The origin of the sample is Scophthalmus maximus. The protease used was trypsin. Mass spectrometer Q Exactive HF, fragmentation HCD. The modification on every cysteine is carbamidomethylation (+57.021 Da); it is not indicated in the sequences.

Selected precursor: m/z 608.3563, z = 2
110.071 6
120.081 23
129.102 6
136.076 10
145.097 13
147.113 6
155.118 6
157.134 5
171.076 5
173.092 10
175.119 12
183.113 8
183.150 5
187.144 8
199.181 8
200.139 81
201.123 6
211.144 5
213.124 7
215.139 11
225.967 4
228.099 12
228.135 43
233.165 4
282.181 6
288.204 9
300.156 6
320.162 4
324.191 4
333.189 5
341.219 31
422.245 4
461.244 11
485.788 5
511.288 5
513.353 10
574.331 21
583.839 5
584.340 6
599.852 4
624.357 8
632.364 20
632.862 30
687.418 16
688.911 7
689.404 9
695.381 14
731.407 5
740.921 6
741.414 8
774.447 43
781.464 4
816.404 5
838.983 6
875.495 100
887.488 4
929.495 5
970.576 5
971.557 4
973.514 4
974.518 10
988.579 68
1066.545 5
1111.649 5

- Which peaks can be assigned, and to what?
  175.119 [y1], 183.113 [internal-SL-H2O], 187.144 [internal-LT-CO], 200.139 [a2], 201.123 [internal-SL], 215.139 [internal-LT], 228.135 [b2], 324.191 [b3-NH3], 333.189 [y3], 341.219 [b3], 461.244 [y4], 485.788 [y9-H2O 2+], 511.288 [b5-H2O], 574.331 [y5], 687.418 [y6], 774.447 [y7], 875.495 [y8], 970.576 [y9-H2O], 971.557 [y9-NH3], 988.579 [y9]

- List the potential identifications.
  NLLTSLLQASR
ID confidence: 99%
Other possibilities: none close